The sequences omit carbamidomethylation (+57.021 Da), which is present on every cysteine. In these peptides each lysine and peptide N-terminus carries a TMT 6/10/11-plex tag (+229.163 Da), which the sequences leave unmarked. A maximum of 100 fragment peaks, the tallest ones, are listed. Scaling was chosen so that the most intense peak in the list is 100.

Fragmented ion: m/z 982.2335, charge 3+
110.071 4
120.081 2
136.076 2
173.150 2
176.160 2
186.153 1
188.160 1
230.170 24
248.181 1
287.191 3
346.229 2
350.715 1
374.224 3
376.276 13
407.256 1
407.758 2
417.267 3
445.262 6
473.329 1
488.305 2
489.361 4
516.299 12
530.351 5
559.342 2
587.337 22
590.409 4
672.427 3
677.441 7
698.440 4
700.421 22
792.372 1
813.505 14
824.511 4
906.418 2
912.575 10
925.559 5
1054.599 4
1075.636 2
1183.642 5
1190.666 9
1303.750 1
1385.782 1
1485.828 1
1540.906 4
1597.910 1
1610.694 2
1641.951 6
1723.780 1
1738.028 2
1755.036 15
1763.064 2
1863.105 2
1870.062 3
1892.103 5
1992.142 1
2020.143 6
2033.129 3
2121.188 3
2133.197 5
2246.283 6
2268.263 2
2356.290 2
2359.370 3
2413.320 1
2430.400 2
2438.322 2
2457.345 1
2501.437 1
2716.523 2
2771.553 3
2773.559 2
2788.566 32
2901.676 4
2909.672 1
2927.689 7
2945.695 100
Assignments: [(120.08, "F immonium"), (136.08, "Y immonium"), (230.17, "tag ion"), (287.19, "b1"), (346.23, "a2"), (374.22, "b2"), (376.28, "y1"), (417.27, "a3"), (445.26, "b3"), (488.31, "a4"), (489.36, "y2"), (516.30, "b4"), (559.34, "a5"), (587.34, "b5"), (590.41, "y3"), (672.43, "a6"), (677.44, "y4"), (700.42, "b6"), (813.51, "b7"), (824.51, "y5"), (912.58, "b8"), (925.56, "y6"), (1054.60, "y7"), (1075.64, "b9"), (1183.64, "y8"), (1190.67, "b10"), (1303.75, "b11"), (1540.91, "y9"), (1641.95, "y10"), (1755.04, "y11"), (1870.06, "y12"), (1992.14, "a15"), (2020.14, "b15"), (2033.13, "y13"), (2121.19, "b16"), (2268.26, "b17"), (2438.32, "b19-H2O")]
Assignment: GSAAAIIVYDITKEETFSTLK, probability 0.99
PTMs: only the fixed ones
Calculated mass: 2943.6777 Da
Share of listed intensity explained: 52%
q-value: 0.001
Protein match: Ras-related protein Rab-22A (RAB22A, Q9UL26)
Precursor neutral mass: 2943.679 Da

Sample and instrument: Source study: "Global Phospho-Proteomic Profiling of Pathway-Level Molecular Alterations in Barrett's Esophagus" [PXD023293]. The origin of the sample is Homo sapiens. The sample: material: esophageal biopsy; multiplexed: Barrett's esophagus, paired adjacent normal and non-Barrett's control biopsies. Peptides were generated by digestion with trypsin. Analysis was carried out on Q Exactive HF-X. Note that fragments of known charge are reported as if singly charged.